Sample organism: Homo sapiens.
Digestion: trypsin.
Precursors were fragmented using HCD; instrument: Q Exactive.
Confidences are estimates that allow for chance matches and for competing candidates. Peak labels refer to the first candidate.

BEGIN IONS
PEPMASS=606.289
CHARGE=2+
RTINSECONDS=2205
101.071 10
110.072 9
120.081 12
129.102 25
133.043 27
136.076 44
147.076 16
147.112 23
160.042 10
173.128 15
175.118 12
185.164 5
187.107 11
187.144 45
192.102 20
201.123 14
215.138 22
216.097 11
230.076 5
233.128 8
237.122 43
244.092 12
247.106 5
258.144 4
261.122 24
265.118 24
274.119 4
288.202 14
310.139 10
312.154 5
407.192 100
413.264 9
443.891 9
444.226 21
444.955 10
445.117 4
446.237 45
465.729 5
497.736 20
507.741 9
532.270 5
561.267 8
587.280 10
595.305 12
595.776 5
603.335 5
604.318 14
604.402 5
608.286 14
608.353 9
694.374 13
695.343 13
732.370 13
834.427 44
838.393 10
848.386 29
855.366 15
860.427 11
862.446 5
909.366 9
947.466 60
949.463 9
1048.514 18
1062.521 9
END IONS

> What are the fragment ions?
Imm-Q (101.071), y1-H2O (129.102), Imm-Y (136.076), y1 (147.112), a2 (237.122), b2-H2O (247.106), y2-H2O (258.144), b2 (265.118), y8-NH3²⁺ (465.729), y5 (603.335), y6 (732.370), y7 (860.427), y8 (947.466), y9 (1048.514)

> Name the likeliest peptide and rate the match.
YTSQEDLVEK
Confidence: firm, 99%

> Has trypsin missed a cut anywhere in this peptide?
Zero missed sites.